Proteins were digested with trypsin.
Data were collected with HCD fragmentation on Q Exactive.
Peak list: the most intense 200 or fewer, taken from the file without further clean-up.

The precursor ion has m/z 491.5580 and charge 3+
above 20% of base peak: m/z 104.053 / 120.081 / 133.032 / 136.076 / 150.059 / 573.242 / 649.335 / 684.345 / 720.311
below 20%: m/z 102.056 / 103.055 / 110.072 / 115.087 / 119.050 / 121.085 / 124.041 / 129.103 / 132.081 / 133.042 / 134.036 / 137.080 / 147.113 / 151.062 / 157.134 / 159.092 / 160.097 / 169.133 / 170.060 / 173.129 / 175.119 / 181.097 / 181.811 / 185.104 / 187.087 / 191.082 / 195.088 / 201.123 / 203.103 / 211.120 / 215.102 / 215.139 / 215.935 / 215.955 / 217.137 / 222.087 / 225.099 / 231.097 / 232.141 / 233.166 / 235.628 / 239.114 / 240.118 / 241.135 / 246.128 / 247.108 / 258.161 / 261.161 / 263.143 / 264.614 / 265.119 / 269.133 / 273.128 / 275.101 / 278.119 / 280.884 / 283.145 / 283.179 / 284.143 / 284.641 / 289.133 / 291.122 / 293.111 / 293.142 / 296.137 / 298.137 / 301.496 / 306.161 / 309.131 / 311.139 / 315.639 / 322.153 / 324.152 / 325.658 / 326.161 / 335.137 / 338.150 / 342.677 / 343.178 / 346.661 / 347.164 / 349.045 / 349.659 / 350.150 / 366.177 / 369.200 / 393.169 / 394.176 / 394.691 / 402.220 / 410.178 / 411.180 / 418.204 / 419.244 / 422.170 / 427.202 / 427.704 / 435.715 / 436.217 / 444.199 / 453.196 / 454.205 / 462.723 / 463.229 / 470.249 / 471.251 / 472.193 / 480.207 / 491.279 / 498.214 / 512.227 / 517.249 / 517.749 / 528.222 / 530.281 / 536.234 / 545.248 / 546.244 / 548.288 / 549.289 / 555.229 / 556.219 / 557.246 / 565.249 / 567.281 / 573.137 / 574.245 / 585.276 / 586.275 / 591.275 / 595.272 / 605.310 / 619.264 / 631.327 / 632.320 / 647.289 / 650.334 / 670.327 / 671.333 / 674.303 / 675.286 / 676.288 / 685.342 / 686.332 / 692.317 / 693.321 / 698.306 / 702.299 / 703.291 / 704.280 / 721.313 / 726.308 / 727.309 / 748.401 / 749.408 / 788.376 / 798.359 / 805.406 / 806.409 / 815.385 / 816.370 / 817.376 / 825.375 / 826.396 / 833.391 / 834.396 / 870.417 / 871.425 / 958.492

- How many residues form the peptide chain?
  The peptide has 11 residues.

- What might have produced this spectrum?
  EYFYWVDTHGR - 0.99

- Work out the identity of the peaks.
  - a1, 102.056
- H immonium, 110.072
- F immonium, 120.081
- F immonium iso1, 121.085
- Y immonium, 136.076
- Y immonium iso1, 137.080
- W immonium, 159.092
- W immonium iso1, 160.097
- y1, 175.119
- y3++, 185.104
- y2, 232.141
- y4++, 235.628
- a2, 265.119
- b2-H2O, 275.101
- b2, 293.111
- y5++, 293.142
- THG internal, 296.137
- y6++, 342.677
- y6++ iso1, 343.178
- y3, 369.200
- b3-H2O, 422.170
- y7-NH3++, 427.202
- y7-NH3++ iso1, 427.704
- y7++, 435.715
- y7++ iso1, 436.217
- y4, 470.249
- y4 iso1, 471.251
- y8++, 517.249
- y8++ iso1, 517.749
- y5, 585.276
- y5 iso1, 586.275
- y6, 684.345
- y6 iso1, 685.342
- y7, 870.417
- y7 iso1, 871.425

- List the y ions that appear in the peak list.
  y1, y2, y3, y4, y5, y6, y7 and y8.

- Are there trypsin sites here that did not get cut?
  None were missed.